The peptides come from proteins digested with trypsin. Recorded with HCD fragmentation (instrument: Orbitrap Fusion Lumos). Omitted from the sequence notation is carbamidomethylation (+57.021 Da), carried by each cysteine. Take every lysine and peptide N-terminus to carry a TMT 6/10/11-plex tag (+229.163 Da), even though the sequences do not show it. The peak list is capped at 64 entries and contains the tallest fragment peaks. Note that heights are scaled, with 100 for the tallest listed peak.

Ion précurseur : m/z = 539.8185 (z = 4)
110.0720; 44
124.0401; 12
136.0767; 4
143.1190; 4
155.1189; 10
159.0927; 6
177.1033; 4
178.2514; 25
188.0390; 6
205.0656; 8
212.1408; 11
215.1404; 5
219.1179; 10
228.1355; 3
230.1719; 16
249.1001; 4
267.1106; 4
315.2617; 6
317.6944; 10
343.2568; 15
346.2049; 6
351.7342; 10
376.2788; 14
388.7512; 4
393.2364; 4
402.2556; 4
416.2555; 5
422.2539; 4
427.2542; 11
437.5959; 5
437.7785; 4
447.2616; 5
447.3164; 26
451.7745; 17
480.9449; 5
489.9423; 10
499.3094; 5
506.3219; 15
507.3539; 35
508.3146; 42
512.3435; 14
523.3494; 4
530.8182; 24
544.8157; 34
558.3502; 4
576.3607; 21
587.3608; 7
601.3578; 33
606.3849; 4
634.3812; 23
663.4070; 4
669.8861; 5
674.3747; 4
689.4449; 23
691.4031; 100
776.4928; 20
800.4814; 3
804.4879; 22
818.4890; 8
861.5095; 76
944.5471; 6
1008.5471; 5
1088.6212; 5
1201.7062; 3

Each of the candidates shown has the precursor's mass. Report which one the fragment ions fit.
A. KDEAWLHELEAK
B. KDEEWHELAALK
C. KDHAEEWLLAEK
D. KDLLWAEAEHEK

KDEAWLHELEAK, choice A.

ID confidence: confident, 99%
Fragment matches: [(376.2788, "y1"), (447.3164, "y2"), (576.3607, "y3"), (689.4449, "y4"), (818.4890, "y5"), (351.7342, "b2++"), (416.2555, "b3++"), (451.7745, "b4++"), (1088.6212, "b5"), (544.8157, "b5++"), (1201.7062, "b6"), (601.3578, "b6++"), (669.8861, "b7++"), (489.9423, "b8+++"), (558.3502, "y3-H2O"), (800.4814, "y5-H2O"), (110.0720, "immonium H"), (159.0927, "immonium W"), (230.1719, "cleaved tag")]